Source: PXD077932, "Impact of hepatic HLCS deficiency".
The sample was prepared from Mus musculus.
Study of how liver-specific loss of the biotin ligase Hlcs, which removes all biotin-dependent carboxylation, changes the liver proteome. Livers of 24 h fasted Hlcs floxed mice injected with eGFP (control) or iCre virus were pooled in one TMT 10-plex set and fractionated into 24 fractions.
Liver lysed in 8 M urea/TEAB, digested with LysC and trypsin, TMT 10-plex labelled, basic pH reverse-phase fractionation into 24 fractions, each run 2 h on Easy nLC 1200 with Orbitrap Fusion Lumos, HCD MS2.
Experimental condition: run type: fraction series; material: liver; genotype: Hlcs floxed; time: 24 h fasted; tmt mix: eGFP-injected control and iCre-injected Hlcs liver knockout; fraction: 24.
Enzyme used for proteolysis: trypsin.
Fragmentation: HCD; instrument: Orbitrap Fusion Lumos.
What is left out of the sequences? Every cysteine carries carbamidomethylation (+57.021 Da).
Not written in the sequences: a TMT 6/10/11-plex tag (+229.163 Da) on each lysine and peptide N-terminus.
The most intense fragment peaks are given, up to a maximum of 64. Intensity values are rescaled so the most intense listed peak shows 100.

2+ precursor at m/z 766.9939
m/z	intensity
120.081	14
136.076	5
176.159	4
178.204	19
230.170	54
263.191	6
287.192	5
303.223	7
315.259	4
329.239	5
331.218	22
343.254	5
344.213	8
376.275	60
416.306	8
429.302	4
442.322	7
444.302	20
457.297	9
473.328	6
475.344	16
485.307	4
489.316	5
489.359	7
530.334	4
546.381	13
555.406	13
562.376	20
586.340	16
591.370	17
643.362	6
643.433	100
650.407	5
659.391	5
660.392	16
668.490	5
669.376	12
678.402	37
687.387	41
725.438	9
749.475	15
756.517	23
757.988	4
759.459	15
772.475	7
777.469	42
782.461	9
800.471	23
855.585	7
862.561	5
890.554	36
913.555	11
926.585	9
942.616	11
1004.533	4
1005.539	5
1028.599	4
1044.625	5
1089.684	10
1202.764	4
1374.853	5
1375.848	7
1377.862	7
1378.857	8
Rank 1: TLFSVLPGLK
Confidence: 99%
Other contenders: -
Molecular formula: C68[13C]8H127N13[15N]2O17
Mass error: -0.7 ppm
Backbone bonds with an ion: 9 of 9
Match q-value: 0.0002
From protein: Inter alpha-trypsin inhibitor, heavy chain 4 (Itih4, A6X935)
Taxon: Mus musculus
Observed mass: 1531.973 Da
Identified fragments:
* 120.081 = imm(F)
* 230.170 = cleaved tag
* 303.223 = a1
* 331.218 = b1
* 376.275 = y1
* 416.306 = a2
* 444.302 = b2
* 489.359 = y2
* 546.381 = y3
* 591.370 = b3
* 643.433 = y4
* 650.407 = a4
* 660.392 = b4-H2O
* 678.402 = b4
* 749.475 = a5
* 756.517 = y5
* 757.988 = parent-H2O(2+)
* 759.459 = b5-H2O
* 777.469 = b5
* 855.585 = y6
* 862.561 = a6
* 890.554 = b6
* 942.616 = y7
* 1044.625 = b8
* 1089.684 = y8
* 1202.764 = y9